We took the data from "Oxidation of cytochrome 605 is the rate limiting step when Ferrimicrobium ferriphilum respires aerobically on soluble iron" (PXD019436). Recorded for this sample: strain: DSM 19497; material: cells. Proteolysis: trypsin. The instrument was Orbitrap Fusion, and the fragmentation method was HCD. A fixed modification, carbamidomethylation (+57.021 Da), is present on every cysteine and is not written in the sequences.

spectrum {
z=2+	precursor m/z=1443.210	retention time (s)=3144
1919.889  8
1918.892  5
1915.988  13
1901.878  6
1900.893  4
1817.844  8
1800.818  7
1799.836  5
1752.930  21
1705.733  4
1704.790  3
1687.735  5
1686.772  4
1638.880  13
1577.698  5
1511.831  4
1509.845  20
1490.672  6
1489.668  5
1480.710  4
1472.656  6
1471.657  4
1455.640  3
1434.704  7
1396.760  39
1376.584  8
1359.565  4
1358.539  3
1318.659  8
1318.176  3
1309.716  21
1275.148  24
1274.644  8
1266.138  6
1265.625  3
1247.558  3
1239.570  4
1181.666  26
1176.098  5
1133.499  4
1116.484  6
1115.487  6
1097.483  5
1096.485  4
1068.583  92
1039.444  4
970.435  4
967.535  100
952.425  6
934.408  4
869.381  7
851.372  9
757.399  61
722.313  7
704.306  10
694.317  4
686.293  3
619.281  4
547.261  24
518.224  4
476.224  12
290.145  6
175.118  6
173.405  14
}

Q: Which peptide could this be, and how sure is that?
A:
  SYSPTWFTYNELSQITPLPIAWDR | near certain, 99%

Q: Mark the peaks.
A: 175.118 y1, 290.145 y2, 476.224 y3, 518.224 b5-H2O, 547.261 y4, 694.317 a6, 704.306 b6-H2O, 722.313 b6, 757.399 y6, 851.372 b7-H2O, 869.381 b7, 952.425 b8-H2O, 967.535 y8, 970.435 b8, 1068.583 y9, 1115.487 b9-H2O, 1116.484 b9-H2O iso1, 1133.499 b9, 1181.666 y10, 1265.625 y21-H2O++, 1266.138 y21-NH3++, 1274.644 y21++, 1275.148 y21++ iso1, 1309.716 y11, 1318.176 y22++, 1359.565 b11-NH3, 1376.584 b11, 1396.760 y12, 1434.704 precursor-NH3++, 1471.657 b12-H2O, 1472.656 b12-NH3, 1489.668 b12, 1490.672 b12 iso1, 1509.845 y13, 1638.880 y14, 1687.735 b14-NH3, 1752.930 y15, 1799.836 b15-H2O, 1800.818 b15-NH3, 1817.844 b15, 1900.893 b16-H2O, 1901.878 b16-NH3, 1915.988 y16, 1918.892 b16, 1919.889 b16 iso1

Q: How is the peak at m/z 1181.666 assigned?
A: m/z 1181.666 is y10: the last 10 residues (ITPLPIAWDR), charge 1+.